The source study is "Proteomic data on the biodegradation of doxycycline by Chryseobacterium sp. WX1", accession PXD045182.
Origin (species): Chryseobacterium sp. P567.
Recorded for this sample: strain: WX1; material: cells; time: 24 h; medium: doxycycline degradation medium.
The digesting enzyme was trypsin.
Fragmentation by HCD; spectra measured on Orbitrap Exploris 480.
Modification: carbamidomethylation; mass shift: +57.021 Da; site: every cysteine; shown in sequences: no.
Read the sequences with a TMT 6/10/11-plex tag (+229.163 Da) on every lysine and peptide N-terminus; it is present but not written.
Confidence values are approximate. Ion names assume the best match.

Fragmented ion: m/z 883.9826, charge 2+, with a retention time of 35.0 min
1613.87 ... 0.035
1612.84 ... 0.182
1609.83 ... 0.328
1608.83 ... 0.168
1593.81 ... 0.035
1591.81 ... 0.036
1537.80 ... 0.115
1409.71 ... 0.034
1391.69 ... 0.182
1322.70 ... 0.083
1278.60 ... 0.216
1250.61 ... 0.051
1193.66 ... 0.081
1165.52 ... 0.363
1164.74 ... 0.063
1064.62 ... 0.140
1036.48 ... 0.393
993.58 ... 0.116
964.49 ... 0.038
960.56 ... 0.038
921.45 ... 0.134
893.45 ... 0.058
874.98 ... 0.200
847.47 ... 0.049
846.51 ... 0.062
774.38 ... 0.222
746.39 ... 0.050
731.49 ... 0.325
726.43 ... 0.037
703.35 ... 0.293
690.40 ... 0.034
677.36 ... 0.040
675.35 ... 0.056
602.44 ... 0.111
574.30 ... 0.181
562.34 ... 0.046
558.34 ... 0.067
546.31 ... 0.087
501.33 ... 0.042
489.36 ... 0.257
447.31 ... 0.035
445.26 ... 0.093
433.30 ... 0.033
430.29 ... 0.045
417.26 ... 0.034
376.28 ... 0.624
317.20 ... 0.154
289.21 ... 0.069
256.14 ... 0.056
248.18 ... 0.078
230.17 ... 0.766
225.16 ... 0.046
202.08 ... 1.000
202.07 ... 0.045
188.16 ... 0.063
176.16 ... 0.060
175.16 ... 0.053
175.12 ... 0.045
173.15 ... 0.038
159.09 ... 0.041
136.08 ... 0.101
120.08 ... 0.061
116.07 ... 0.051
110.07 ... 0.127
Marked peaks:
* 376.28 = y1 +K
* 489.36 = y2 +I
* 602.44 = y3 +I
* 731.49 = y4 +E
* 846.51 = y5 +D
* 993.58 = y6 +F
* 1064.62 = y7 +A
* 1193.66 = y8 +E
* 1322.70 = y9 +E
* 317.20 = b1 +S
* 445.26 = b2 +Q
* 574.30 = b3 +E
* 703.35 = b4 +E
* 774.38 = b5 +A
* 921.45 = b6 +F
* 1036.48 = b7 +D
* 1165.52 = b8 +E
* 1278.60 = b9 +I
* 1391.69 = b10 +I
* 289.21 = a1
* 417.26 = a2
* 546.31 = a3
* 675.35 = a4
* 746.39 = a5
* 893.45 = a6
* 1250.61 = a9
* 874.98 = prec-H2O²⁺
* 120.08 = imm(F)
* 230.17 = cleaved tag
Candidates, best first:
1. SQEEAFDEIIK 99%
Mods: only the fixed ones; Chemical formula: C73[13C]8H129N15[15N]2O26; Share of listed intensity explained: 62%; Cleavages seen: 10 of 10; Neutral mass: 1765.951 Da